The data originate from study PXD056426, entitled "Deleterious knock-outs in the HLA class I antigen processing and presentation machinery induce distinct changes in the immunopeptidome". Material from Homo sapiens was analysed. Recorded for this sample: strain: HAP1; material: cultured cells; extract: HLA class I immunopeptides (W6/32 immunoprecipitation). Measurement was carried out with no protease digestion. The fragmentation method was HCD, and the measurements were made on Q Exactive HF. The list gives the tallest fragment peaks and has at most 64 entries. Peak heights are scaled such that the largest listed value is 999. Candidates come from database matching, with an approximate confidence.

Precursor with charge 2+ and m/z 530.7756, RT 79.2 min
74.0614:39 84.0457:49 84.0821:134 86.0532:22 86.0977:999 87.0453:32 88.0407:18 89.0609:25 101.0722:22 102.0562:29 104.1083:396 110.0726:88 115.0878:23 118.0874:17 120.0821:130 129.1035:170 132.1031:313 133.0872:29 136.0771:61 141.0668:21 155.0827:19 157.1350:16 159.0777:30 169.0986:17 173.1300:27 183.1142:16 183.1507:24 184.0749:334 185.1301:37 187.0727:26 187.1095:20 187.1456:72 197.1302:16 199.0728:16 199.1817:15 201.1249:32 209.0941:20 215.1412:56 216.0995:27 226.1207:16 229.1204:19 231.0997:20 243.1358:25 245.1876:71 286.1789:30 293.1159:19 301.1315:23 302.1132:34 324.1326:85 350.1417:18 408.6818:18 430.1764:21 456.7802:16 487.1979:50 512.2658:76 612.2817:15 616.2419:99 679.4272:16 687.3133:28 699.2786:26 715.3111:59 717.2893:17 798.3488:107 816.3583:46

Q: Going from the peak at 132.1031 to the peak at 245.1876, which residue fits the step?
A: The gap is 113.0845, which matches leucine or isoleucine (L/I), residue mass 113.0841.

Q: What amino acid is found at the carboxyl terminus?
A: Residue: leucine or isoleucine (L/I).

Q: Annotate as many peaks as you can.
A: y1 +L (132.10), y2 +L (245.19), b2 +GE (187.07), b3 +H (324.13), b4 +Y (487.20), b5 +E (616.24), b6 +V (715.31), b7 +T (816.36), b7++ (408.68), b7-H2O (798.35), a2 (159.08), a6 (687.31), int(VT-CO) (173.13), int(VT-H2O) (183.11), int(TL-CO) (187.15), int(TL-H2O) (197.13), int(VT) (201.12), int(TL) (215.14), int(EV) (229.12), int(YE) (293.12), int(HY) (301.13), int(EHY) (430.18), immonium T (74.06), immonium E-H2O (84.05), immonium L/I (86.10), immonium E (102.06), immonium H (110.07), immonium Y (136.08)

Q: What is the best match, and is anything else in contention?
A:
1. GEHYEVTLL - 0.99

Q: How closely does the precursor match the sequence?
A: Calculated m/z: 530.7691; error: +12.2 ppm.

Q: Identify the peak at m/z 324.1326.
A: The peak at m/z 324.1326 is assigned to b3, which represents the first 3 residues (GEH), charge 1+.